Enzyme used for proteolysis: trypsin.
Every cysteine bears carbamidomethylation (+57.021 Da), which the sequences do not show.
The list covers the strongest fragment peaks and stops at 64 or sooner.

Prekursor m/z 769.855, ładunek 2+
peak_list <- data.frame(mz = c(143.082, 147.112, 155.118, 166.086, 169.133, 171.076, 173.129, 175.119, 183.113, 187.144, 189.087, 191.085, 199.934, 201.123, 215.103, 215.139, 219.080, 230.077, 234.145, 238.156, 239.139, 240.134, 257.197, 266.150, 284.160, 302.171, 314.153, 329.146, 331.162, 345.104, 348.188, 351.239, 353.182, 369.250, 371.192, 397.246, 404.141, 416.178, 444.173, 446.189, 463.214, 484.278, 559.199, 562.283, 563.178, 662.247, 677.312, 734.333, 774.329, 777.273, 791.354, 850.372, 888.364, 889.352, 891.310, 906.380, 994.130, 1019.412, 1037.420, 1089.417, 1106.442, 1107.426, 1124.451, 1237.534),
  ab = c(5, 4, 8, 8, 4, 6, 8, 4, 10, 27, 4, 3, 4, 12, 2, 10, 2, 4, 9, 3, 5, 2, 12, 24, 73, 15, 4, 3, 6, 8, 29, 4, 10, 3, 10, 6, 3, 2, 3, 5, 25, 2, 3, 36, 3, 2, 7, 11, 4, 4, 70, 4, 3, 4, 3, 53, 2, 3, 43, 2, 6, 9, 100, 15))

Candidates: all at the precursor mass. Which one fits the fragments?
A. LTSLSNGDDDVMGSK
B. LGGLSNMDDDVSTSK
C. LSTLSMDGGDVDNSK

LSTLSMDGGDVDNSK, candidate C. Number of matched b and y ions: 7 for A, 2 for B and 14 for C.

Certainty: very high, 99%
Interpreted peaks:
147.112 → y1+
171.076 → internal ST-H2O
173.129 → a2+
183.113 → b2-H2O+
187.144 → internal TL-CO
189.087 → internal ST
191.085 → internal SM-CO
201.123 → b2+
215.103 → internal DV
215.139 → internal TL
219.080 → internal SM
230.077 → internal DN
234.145 → y2+
284.160 → b3-H2O+
302.171 → b3+
329.146 → internal VDN
331.162 → y3-NH3+
345.104 → internal DGGD
348.188 → y3+
397.246 → b4-H2O+
416.178 → internal VDNS
444.173 → internal DVDN
446.189 → y4-NH3+
463.214 → y4+
484.278 → b5-H2O+
562.283 → y5+
677.312 → y6+
734.333 → y7+
774.329 → y8-NH3+
791.354 → y8+
888.364 → y9-H2O+
889.352 → y9-NH3+
906.380 → y9+
1019.412 → y10-H2O+
1037.420 → y10+
1106.442 → y11-H2O+
1107.426 → y11-NH3+
1124.451 → y11+
1237.534 → y12+